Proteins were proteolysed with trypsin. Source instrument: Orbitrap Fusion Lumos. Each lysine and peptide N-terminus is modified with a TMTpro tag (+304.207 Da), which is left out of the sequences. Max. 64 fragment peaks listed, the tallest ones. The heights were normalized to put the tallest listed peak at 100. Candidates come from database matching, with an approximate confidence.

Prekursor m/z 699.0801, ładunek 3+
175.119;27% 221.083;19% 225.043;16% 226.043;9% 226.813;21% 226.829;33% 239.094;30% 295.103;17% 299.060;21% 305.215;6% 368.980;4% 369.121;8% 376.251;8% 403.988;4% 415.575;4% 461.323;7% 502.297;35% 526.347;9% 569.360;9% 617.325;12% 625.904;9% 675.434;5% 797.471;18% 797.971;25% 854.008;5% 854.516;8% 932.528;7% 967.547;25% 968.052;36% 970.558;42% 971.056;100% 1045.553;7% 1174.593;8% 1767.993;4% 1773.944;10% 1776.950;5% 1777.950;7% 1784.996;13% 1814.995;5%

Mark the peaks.
175.119 y1 +R, 502.297 y4 +LVN(+0.98), 617.325 y5 +D, 1045.553 y9, 1174.593 y10 +E, 376.251 b1 +A, 461.323 b3++ +KL, 569.360 b5++ +ES, 625.904 b6++ +L, 675.434 b7++ +V, 797.471 b9++ +ED, 854.008 b10++ +L, 305.215 intact tag, 797.971 b9++ isotope, 854.516 b10++ isotope

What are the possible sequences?
#1 AKLESLVEDLVN(+0.98)R: 95%

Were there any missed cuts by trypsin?
The count is 1, after K2.